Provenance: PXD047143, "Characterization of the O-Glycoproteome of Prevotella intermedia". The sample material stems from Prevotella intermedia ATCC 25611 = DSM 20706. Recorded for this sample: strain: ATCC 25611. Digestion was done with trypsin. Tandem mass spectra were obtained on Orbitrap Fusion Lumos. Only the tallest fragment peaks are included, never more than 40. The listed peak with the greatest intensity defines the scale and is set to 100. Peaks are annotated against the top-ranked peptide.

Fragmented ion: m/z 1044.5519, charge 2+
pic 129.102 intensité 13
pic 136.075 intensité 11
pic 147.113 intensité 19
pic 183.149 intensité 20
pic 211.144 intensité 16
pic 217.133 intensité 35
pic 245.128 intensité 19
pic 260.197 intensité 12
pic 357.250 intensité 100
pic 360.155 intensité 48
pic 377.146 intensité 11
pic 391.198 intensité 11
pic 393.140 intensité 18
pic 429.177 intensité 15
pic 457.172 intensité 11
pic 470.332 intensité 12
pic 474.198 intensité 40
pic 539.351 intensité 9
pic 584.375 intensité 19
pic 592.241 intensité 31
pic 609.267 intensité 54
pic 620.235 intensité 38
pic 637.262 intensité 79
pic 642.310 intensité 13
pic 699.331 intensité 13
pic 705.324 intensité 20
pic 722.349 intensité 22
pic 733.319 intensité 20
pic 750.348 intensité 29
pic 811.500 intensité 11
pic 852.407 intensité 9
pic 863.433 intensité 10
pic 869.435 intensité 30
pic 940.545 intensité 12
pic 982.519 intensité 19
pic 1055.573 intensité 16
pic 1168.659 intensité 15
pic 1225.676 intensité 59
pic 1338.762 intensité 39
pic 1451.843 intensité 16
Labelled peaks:
147.113 → y1 +K
260.197 → y2 +L
357.250 → y3 +P
470.332 → y4 +I
584.375 → y5 +N
811.500 → y8 +GAV
940.545 → y9 +E
1055.573 → y10 +D
1168.659 → y11 +L
1225.676 → y12 +G
1338.762 → y13 +I
1451.843 → y14 +I
245.128 → b2 +PF
360.155 → b3 +D
474.198 → b4 +N
637.262 → b5 +Y
750.348 → b6 +I
863.433 → b7 +I
129.102 → y1-H2O
457.172 → b4-NH3
620.235 → b5-NH3
733.319 → b6-NH3
217.133 → a2
609.267 → a5
722.349 → a6
183.149 → internal IP-CO
211.144 → internal IP
377.146 → internal FDN
391.198 → internal NYI
393.140 → internal DNY
136.075 → immonium Y
Suggested sequence: PFDNYIIGLDEGAVNIPLK
How sure: 0.50
Other possibilities: PFDNYILGLDEGAVNIPLK (0.50)
Observed mass: 2087.089 Da